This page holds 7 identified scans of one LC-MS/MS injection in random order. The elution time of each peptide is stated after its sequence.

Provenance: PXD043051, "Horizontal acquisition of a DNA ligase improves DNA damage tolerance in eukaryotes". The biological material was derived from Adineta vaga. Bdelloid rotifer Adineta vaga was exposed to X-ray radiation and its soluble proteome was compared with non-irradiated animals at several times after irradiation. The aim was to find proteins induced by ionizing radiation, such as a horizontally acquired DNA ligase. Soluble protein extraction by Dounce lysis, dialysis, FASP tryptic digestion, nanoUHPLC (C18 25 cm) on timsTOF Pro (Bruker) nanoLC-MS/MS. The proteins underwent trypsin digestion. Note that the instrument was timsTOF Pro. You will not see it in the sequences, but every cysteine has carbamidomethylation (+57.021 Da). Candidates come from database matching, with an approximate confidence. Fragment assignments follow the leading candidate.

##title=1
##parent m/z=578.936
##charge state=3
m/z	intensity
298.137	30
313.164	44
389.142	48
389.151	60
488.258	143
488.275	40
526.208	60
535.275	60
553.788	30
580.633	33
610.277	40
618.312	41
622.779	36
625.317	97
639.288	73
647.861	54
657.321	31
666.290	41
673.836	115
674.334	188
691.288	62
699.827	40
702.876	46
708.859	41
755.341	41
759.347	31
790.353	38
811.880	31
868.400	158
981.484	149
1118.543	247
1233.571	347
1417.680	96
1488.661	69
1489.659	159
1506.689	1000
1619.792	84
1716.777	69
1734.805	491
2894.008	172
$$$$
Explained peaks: 488.258 = y4; 625.317 = y5; 313.164 = y5^2; 868.400 = y7; 981.484 = y8; 1118.543 = y9; 1233.571 = y10; 673.836 = y11^2; 1506.689 = y12; 1619.792 = y13; 389.151 = b3; 1488.661 = y12-H2O; 1489.659 = y12-NH3; 1734.805 = p; 526.208 = internal CIDH; 674.334 = y11^2 M+1
Match: DLCIDHLNEHANQR
Conf.: 0.99
RT (min): 28.6

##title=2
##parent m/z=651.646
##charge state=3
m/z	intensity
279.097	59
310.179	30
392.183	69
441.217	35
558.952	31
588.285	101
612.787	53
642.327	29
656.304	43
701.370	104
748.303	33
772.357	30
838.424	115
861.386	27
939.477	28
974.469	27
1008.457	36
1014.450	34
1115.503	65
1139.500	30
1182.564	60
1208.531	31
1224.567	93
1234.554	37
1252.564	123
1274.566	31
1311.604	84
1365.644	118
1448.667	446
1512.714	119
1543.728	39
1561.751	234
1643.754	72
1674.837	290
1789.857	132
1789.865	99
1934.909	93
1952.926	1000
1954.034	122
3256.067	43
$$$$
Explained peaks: 310.179 = y2; 441.217 = y3; 588.285 = y4; 701.370 = y5; 838.424 = y6; 939.477 = y7; 1182.564 = y9; 1311.604 = y10; 656.304 = y10^2; 1448.667 = y11; 1561.751 = y12; 1674.837 = y13; 558.952 = y13^3; 1789.857 = y14; 279.097 = b2; 392.183 = b3; 642.327 = b5; 1014.450 = b8; 1115.503 = b9; 1252.564 = b10; 1365.644 = b11; 1512.714 = b12; 1643.754 = b13; 1543.728 = y12-H2O; 1234.554 = b10-H2O; 1224.567 = a10; 1952.926 = p
Match: YDILHEENTHIFMYK
Conf.: 0.99
RT (min): 57.4

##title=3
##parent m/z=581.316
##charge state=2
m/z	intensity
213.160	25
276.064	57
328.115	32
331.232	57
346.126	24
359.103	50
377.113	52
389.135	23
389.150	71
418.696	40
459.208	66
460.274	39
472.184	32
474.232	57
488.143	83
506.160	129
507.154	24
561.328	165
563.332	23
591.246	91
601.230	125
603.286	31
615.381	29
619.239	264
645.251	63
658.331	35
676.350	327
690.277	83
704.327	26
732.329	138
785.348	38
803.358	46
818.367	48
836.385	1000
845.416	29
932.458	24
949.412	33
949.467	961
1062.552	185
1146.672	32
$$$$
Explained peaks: 331.232 = y3; 460.274 = y4; 561.328 = y5; 676.350 = y6; 836.385 = y7; 418.696 = y7^2; 949.467 = y8; 1062.552 = y9; 213.160 = b2; 658.331 = y6-H2O; 818.367 = y7-H2O; 276.064 = internal CD; 328.115 = internal DTE-H2O; 346.126 = internal DTE; 359.103 = internal CDT-H2O; 377.113 = internal CDT; 389.150 = internal LCD; 459.208 = internal DTEL; 506.160 = internal CDTE
Match: VLLCDTELAK
Conf.: 0.99
RT (min): 41.8

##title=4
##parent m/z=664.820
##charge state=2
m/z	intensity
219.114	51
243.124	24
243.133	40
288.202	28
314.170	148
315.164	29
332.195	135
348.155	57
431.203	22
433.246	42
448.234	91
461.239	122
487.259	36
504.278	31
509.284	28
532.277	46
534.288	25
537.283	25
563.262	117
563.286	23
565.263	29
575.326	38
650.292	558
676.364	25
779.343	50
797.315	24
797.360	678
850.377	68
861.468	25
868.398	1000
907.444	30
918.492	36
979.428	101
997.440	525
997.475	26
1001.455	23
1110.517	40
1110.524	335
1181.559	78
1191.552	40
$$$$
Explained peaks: 288.202 = y2; 448.234 = y3; 563.262 = y4; 650.292 = y5; 797.360 = y6; 868.398 = y7; 997.440 = y8; 1110.524 = y9; 1181.559 = y10; 219.114 = b2; 332.195 = b3; 461.239 = b4; 532.277 = b5; 431.203 = y3-NH3; 779.343 = y6-H2O; 850.377 = y7-H2O; 979.428 = y8-H2O; 433.246 = a4; 504.278 = a5; 243.133 = internal LE; 314.170 = internal ALE; 348.155 = internal EAF
Match: FALEAFSDCLR
Conf.: 0.99
RT (min): 69.8

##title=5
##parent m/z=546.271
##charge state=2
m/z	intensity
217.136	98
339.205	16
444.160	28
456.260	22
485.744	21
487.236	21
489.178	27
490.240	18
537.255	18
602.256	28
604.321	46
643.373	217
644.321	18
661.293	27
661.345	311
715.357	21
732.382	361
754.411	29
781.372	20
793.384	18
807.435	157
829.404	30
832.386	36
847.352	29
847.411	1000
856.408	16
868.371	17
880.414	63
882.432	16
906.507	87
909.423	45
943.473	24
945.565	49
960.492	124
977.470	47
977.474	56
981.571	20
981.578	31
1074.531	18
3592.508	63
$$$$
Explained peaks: 604.321 = y5; 661.345 = y6; 732.382 = y7; 847.411 = y8; 960.492 = y9; 456.260 = y4-NH3; 644.321 = y6-NH3; 715.357 = y7-NH3; 829.404 = y8-H2O; 943.473 = y9-NH3; 217.136 = a2
Match: MIDAGMNIAR
Conf.: 0.99
RT (min): 38.6

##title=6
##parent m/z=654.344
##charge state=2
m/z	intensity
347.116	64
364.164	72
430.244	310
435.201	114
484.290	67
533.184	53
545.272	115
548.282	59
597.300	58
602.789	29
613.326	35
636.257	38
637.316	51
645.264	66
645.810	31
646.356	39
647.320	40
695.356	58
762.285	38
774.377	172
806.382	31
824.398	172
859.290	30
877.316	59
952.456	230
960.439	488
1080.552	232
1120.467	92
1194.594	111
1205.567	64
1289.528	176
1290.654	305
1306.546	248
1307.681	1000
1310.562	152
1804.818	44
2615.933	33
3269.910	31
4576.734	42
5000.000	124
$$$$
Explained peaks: 364.164 = y3; 435.201 = y4; 548.282 = y5; 695.356 = y6; 824.398 = y7; 952.456 = y8; 1080.552 = y9; 1194.594 = y10; 484.290 = b4; 613.326 = b5; 806.382 = y7-H2O; 1307.681 = p
Match: LNKQEFIAGCK
Conf.: 0.99
Likely also present: WCGEQTDPSAR, 2+, precursor 653.78. Ions: 347.116 = b2; 430.244 = y4; 533.184 = b4; 545.272 = y5; 762.285 = b6; 774.377 = y7; 877.316 = b7; 960.439 = y9; 1120.467 = y10
RT (min): 17.8

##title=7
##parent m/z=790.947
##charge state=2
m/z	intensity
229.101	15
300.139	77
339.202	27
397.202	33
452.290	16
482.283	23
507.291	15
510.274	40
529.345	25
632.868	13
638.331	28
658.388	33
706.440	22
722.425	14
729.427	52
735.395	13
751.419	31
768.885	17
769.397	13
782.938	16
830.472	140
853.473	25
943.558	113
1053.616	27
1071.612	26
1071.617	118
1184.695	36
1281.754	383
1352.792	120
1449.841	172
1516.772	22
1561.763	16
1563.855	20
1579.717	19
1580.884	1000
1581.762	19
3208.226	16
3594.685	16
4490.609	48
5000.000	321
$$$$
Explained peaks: 529.345 = y4; 658.388 = y5; 729.427 = y6; 830.472 = y7; 943.558 = y8; 1071.617 = y9; 1184.695 = y10; 1281.754 = y11; 1352.792 = y12; 1449.841 = y13; 229.101 = b2; 300.139 = b3; 510.274 = b5; 638.331 = b6; 751.419 = b7; 1053.616 = y9-H2O; 632.868 = y11-NH3^2; 482.283 = a5; 1580.884 = p; 339.202 = internal PIQ; 452.290 = internal PIQI; 507.291 = internal PAPIQ
Match: MPAPIQITAEQLLR
Conf.: 0.99
RT (min): 78.5